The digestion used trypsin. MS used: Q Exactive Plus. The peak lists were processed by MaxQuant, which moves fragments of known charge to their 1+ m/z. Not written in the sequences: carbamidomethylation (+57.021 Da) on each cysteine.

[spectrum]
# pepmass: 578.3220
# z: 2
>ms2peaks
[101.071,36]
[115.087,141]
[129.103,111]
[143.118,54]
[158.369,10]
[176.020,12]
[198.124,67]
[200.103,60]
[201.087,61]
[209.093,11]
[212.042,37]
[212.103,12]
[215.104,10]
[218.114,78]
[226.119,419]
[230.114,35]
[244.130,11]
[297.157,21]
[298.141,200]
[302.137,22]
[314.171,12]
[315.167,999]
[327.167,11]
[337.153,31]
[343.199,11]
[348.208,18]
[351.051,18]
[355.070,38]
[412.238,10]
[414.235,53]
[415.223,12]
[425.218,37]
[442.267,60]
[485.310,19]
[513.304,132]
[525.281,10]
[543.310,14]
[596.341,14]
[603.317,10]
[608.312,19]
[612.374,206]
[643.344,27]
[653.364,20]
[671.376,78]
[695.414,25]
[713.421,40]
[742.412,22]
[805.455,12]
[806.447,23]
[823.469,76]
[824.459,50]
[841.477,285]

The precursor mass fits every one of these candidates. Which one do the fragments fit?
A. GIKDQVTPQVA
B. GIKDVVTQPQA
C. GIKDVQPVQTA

Answer: B
Ion matches (b and y): 2 for A, 9 for B and 4 for C.

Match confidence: firm
Peak assignments:
* 101.071 = imm. Q
* 143.118 = a2
* 198.124 = int. QP-CO
* 200.103 = y2-H2O
* 201.087 = y2-NH3
* 212.103 = int. TQ-H2O
* 215.104 = int. DV
* 218.114 = y2
* 226.119 = int. QP
* 230.114 = int. TQ
* 244.130 = int. KD
* 297.157 = y3-H2O
* 298.141 = y3-NH3
* 314.171 = int. DVV
* 315.167 = y3
* 327.167 = int. TQP
* 343.199 = int. KDV
* 348.208 = b7-H2O++
* 412.238 = b8-H2O++
* 414.235 = b4
* 415.223 = int. DVVT
* 425.218 = y4-H2O
* 442.267 = int. KDVV
* 485.310 = a5
* 513.304 = b5
* 525.281 = b10-NH3++
* 612.374 = b6
* 643.344 = y6
* 695.414 = b7-H2O
* 713.421 = b7
* 742.412 = y7
* 823.469 = b8-H2O
* 824.459 = b8-NH3
* 841.477 = b8